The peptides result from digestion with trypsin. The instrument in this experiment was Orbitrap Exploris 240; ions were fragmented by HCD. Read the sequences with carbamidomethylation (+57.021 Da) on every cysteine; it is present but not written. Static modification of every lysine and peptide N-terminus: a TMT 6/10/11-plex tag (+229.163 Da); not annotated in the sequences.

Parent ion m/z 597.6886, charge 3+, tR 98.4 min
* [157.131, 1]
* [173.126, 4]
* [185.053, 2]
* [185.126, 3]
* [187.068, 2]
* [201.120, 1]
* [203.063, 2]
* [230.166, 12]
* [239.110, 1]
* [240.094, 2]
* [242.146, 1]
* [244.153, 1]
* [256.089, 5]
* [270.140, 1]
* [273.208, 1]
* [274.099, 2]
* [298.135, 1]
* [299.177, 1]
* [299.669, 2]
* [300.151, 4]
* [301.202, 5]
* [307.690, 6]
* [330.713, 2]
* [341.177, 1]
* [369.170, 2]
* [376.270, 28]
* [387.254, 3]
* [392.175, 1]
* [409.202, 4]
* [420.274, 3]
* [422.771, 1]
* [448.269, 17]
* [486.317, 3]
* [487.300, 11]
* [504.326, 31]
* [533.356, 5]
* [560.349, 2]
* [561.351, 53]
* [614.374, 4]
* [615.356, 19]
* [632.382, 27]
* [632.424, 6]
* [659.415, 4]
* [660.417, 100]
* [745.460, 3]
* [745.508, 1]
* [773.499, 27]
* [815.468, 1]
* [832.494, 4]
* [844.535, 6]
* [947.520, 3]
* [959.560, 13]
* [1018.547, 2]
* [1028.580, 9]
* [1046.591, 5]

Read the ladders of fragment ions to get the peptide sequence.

Taking the precursor at m/z 597.6886 with its charge of 3+, we get a neutral mass of 1790.044 Da.

y-ion ladder, read starting at the C-terminus, from H2O plus a proton (19.018):
y1 376.270: +357.252 = K(+229.16)
y2 504.326: +128.056 = Q
y3 632.382: +128.056 = Q
y4 745.460: +113.078 = L/I
y5 832.494: +87.034 = S
y6 947.520: +115.026 = D
y7 1018.547: +71.027 = A
MH+ - last y ion: 772.50 = tentatively K(+229.16) + W, after taking off the terminal +229.16, order unknown

b series, N-terminal end first, starting from the mass of a proton (1.007):
b1 301.202: +300.195 = A with the terminal +229.16
b2 448.269: +147.067 = F
b3 561.351: +113.082 = L/I
b4 660.417: +99.066 = V
b5 773.499: +113.082 = L/I
b6 844.535: +71.036 = A
b7 959.560: +115.025 = D
b8 1046.591: +87.031 = S

Sequence matched: AFLVIADSLQQK (theoretical mass 1790.071 Da). These steps cannot tell L from I.

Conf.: 99%
Peak assignments:
m/z 660.417: b4
m/z 561.351: b3
m/z 504.326: y2
m/z 376.270: y1
m/z 773.499: b5
m/z 632.382: y3
m/z 615.356: y3-17
m/z 448.269: b2
m/z 959.560: b7
m/z 230.166: whole tag
m/z 487.300: y2-17
m/z 1028.580: b8-18
m/z 844.535: b6
m/z 632.424: a4
m/z 256.089: internal-ADS-18
m/z 533.356: a3
m/z 1046.591: b8
m/z 301.202: b1
m/z 173.126: internal-SL-28
m/z 300.151: internal-IAD
m/z 614.374: y3-18
m/z 832.494: y5
m/z 745.460: y4
m/z 420.274: a2
m/z 486.317: y2-18
m/z 185.126: internal-IA
m/z 947.520: y6
m/z 274.099: internal-ADS
m/z 187.068: internal-AD
m/z 1018.547: y7
m/z 203.063: internal-DS
m/z 185.053: internal-DS-18
m/z 242.146: internal-LQ
m/z 201.120: internal-SL
m/z 244.153: y2-17^2
m/z 815.468: y5-17
m/z 273.208: a1
m/z 157.131: internal-IA-28
m/z 745.508: a5